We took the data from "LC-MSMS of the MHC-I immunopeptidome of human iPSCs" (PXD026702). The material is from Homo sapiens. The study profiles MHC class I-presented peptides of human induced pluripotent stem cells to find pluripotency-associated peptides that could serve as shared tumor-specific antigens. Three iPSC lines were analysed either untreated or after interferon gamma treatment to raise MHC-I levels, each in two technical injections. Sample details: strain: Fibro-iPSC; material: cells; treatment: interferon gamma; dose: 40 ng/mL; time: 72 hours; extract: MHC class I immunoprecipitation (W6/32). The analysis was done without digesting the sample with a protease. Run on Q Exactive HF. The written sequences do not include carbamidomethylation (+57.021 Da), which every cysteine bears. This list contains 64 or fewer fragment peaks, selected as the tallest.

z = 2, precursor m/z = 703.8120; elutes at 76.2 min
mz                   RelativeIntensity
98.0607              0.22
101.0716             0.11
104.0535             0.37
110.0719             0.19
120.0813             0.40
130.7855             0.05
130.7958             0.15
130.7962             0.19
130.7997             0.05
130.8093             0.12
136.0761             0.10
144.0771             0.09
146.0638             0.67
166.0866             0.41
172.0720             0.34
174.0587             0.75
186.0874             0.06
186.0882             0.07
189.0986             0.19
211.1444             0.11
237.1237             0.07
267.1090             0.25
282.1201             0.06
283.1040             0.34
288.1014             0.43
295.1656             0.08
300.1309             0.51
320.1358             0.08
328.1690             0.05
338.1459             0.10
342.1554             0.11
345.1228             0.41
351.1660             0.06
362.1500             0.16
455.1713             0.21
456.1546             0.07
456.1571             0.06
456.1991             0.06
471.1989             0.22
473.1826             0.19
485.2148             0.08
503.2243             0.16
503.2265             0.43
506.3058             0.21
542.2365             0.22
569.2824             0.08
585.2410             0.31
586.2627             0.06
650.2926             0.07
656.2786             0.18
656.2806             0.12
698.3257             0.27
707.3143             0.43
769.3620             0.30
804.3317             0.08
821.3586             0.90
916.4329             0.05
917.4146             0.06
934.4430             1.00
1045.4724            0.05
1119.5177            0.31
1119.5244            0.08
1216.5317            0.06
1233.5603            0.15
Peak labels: 101.0716: Q immonium | 104.0535: M immonium | 110.0719: H immonium | 120.0813: F immonium | 144.0771: internal NG-CO | 146.0638: a1 | 166.0866: y1 | 172.0720: internal NG | 174.0587: b1 | 186.0874: internal GQ | 237.1237: y2 | 267.1090: internal HE | 288.1014: b2 | 300.1309: internal NGQ | 320.1358: internal HEA-H2O | 338.1459: internal HEA | 342.1554: internal GFH | 345.1228: b3 | 455.1713: b4-H2O | 456.1546: b4-NH3 | 456.1991: internal NGFH | 471.1989: internal GFHE | 473.1826: b4 | 485.2148: y4-H2O | 503.2243: y4 | 586.2627: b5 | 650.2926: y5 | 707.3143: y6 | 804.3317: y7-NH3 | 821.3586: y7 | 916.4329: y8-H2O | 917.4146: y8-NH3 | 934.4430: y8 | 1045.4724: y9-NH3 | 1119.5244: y10 | 1216.5317: y11-NH3 | 1233.5603: y11
Candidates:
* (ac)-MNGQLNGFHEAF | confident
Calculated mass: 1405.6085 Da
Precursor mass error: +0.7 ppm
Bonds covered: 10 of 11
Observed mass: 1405.609 Da